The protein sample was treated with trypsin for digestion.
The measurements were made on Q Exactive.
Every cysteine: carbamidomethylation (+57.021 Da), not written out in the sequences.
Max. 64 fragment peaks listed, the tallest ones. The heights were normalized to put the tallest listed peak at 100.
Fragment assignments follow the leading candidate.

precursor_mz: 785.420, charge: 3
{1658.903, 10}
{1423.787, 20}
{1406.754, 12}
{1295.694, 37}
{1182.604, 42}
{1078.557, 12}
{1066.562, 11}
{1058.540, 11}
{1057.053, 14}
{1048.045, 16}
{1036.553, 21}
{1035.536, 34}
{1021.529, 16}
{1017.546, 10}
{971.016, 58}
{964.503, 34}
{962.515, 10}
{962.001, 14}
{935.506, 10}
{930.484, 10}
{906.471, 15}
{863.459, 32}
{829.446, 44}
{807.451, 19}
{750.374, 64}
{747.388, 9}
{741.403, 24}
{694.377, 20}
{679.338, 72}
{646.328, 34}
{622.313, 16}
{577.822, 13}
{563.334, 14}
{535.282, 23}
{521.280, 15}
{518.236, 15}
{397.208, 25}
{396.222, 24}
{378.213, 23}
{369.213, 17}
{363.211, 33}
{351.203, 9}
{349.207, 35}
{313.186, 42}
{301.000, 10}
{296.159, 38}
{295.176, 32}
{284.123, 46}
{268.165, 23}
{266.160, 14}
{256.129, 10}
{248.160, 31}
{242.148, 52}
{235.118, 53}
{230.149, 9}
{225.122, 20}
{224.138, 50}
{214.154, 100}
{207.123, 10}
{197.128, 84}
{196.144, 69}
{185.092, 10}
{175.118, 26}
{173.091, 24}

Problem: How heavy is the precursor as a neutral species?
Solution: That works out to 2353.238 Da: (m/z − 1.00728) × 3.

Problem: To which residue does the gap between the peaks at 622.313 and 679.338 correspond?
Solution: The step is 57.025; glycine (G) has residue mass 57.021 and matches it.

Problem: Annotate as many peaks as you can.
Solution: y2 +TK 248.160; y3 +T 349.207; y4 +W 535.282; y5 +S 622.313; y6 +G 679.338; y7 +A 750.374; y8 +L 863.459; y9 +T 964.503; y10 +A 1035.536; y11 +F 1182.604; y12 +L 1295.694; y13 +K 1423.787; y15++ +PH 829.446; y18++ +PGE 971.016; y19++ +T 1021.529; y20++ +A 1057.053; b2 +QL 242.148; b3 +A 313.186; y2-H2O 230.149; y13-NH3 1406.754; y18-H2O++ 962.001; y20-H2O++ 1048.045; b2-H2O 224.138; b2-NH3 225.122; b3-H2O 295.176; b3-NH3 296.159; b4-H2O 396.222; b4-NH3 397.208; b10-H2O++ 521.280; b11-H2O++ 577.822; a2 214.154; int AT 173.091; int PH-CO 207.123; int PH 235.118; int TPG 256.129; int HK 266.160; int PGE 284.123; int PHK 363.211; int PGEPH 518.236; int PGEPHK 646.328

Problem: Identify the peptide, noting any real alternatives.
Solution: QLATPGEPHKLFATLAGSWTTK [secure]

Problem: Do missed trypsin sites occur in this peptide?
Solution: 1: after K10.